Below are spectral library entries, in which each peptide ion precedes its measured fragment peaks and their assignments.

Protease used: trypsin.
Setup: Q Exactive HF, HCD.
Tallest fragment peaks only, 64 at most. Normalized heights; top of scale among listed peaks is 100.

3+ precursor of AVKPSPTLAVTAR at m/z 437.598
70.066|38 P immonium
72.081|25 V immonium
74.060|8 T immonium
82.065|23
84.045|6
84.081|24 K-NH3 immonium
86.097|100 L/I immonium
100.076|20
101.071|7
102.055|6
110.060|24
120.081|7
129.102|37
136.076|21
143.117|27 a2
145.097|9
147.112|5
153.066|12
153.102|41 b2-H2O
158.092|8 y1-NH3
171.113|15 b2
173.092|9
173.128|8
174.058|12
175.119|46 y1
181.097|27
217.100|35
245.096|23
246.155|5 y2
276.678|5
286.148|9
303.177|15
304.174|5
316.164|8
318.195|6
347.203|33 y3
365.182|5
374.737|7
380.162|10
382.669|16
383.181|7
391.716|12
405.199|66
427.232|7
429.246|5 y4-NH3
446.271|37 y4
466.239|56
476.245|7
477.757|12
483.287|6 b5
484.322|11
496.295|7
517.308|49 y5
589.328|5
612.270|6
624.360|5
629.301|59
630.297|22
630.395|8 y6
663.382|11 b7-H2O
681.391|11 b7
700.339|17
710.329|11
726.353|6
Estimated probability: 99%

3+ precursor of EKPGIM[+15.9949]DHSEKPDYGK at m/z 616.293
129.102|99 y1-H2O
133.958|5
143.117|4
155.081|7 PG internal
167.802|4
167.876|5
170.373|5
181.117|4
196.819|4
204.134|5 y2
222.124|14
240.134|61 b2-H2O
295.397|4
304.006|6
367.197|28 y3
466.230|7
530.230|9 PGIM[+15.9949]D internal
530.579|17 y14+++
530.754|9 y9++
530.915|20 y14+++ isotope
573.276|6 y15+++
579.273|16 y5
589.288|9
607.287|5
610.286|20 precursor-H2O+++
612.269|6
661.795|7 y11++
693.802|8
707.365|7 y6
746.840|9 y13++
763.367|38 y14-CH4SO++
786.359|20 y14-H2O++
795.365|100 y14++
923.445|14 y8
1012.417|6
1060.503|8 y9
Estimated probability: 98%